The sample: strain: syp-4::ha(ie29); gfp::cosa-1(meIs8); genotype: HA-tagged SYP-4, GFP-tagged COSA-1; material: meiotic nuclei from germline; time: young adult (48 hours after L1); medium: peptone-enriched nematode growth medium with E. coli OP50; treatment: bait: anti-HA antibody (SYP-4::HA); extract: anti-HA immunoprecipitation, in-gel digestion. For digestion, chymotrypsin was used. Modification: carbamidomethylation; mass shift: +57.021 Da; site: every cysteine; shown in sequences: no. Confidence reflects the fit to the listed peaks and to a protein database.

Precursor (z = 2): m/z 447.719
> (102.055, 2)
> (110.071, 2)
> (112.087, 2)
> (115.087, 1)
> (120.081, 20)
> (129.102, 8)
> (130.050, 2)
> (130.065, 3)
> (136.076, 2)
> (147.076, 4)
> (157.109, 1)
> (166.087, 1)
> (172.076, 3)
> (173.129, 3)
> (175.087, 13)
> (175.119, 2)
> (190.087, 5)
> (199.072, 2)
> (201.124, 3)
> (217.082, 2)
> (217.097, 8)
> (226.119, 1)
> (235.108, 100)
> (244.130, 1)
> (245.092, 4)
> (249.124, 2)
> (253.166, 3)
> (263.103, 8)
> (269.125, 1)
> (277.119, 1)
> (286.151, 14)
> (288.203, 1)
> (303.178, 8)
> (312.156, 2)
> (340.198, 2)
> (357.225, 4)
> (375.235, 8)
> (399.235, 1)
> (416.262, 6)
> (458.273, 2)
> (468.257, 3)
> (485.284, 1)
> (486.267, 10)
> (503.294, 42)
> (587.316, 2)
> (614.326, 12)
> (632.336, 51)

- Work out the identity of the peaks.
  y1 (147.076), y2 (303.178), y3 (416.262), y4 (503.294), y5 (632.336), b2 (263.103), y1-17 (130.050), y2-17 (286.151), y3-17 (399.235), y4-18 (485.284), y4-17 (486.267), y5-18 (614.326), b2-18 (245.092), a2 (235.108), int SI-28 (173.129), int ES-18 (199.072), int SI (201.124), int ES (217.082), int FE-28 (249.124), int FE (277.119), int SIR (357.225), imm E (102.055), imm R-17 (112.087), imm F (120.081)

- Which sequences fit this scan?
  DFESIRQ
Assignment confidence: 0.99
Close rivals: none found